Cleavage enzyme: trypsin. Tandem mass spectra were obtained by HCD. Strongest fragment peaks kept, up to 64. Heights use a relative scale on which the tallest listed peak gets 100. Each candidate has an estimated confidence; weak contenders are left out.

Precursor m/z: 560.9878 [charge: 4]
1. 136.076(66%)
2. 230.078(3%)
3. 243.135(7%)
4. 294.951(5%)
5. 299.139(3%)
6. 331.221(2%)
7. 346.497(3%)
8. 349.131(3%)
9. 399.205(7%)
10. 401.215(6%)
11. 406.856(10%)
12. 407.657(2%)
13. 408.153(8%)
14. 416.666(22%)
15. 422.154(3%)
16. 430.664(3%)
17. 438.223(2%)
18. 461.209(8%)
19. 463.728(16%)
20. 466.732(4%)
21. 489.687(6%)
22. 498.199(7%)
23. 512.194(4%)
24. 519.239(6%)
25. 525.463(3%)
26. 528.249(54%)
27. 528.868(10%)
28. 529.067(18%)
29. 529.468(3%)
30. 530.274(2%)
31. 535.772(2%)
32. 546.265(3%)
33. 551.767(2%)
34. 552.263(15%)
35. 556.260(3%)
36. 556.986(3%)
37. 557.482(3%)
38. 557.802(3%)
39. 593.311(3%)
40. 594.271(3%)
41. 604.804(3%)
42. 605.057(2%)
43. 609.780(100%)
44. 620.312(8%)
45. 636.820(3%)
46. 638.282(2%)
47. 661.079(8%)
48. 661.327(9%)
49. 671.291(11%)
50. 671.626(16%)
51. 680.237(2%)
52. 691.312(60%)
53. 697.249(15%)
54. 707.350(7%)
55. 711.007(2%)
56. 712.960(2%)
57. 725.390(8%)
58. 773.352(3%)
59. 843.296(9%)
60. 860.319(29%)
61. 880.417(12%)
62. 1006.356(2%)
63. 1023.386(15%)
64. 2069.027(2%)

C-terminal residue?
Arginine, R.

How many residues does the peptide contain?
17 residues.

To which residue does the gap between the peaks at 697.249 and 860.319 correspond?
Observed 163.070, residue mass 163.063, matched to tyrosine (Y).

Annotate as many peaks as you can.
y2 331.22, y6^2+ 399.21, y7^2+ 463.73, y8^2+ 528.25, y9^2+ 609.78, y9^3+ 406.86, y10^2+ 691.31, y10^3+ 461.21, y15^3+ 671.29, b2 230.08, b6 697.25, b6^2+ 349.13, b7 860.32, b7^2+ 430.66, b8 1023.39, b8^2+ 512.19, y8-H2O^2+ 519.24, b7-NH3 843.30, b7-NH3^2+ 422.15, b8-NH3 1006.36, imm(Y) 136.08, y15^3+ isotope 671.63

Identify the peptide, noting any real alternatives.
DNSHNEYYYEEAEHERR
Estimated confidence: 99%
Other contenders: nothing close

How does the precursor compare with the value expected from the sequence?
Using the theoretical m/z of 560.9862, one obtains an error of +2.9 ppm.

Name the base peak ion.
m/z 609.780 is due to y9^2+, that is, the last 9 residues (YEEAEHERR), charge 2+.

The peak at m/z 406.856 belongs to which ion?
m/z 406.856 is due to y9^3+, that is, the last 9 residues (YEEAEHERR), charge 3+.

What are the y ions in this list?
y2, y6, y7, y8, y9, y10 and y15.